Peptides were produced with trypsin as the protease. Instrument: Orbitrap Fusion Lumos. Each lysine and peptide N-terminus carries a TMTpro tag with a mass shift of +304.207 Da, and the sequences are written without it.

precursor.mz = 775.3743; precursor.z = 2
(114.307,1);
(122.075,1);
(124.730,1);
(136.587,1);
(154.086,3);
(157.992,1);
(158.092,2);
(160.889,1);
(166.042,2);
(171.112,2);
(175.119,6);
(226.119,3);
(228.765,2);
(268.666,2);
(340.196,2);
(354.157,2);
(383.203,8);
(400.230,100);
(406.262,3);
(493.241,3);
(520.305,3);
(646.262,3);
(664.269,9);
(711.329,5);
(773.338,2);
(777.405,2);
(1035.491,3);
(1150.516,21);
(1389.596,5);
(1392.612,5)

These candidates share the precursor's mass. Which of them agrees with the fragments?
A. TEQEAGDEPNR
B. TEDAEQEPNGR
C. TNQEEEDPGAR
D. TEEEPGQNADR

Choose C, TNQEEEDPGAR.

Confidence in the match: 99%
Peak annotations: 400.23 -> y4, 1150.52 -> b7, 383.20 -> y4-NH3, 175.12 -> y1, 226.12 -> int PGA, 1035.49 -> b6, 520.31 -> b2, 406.26 -> b1, 773.34 -> y7, 777.41 -> b4, 158.09 -> y1-NH3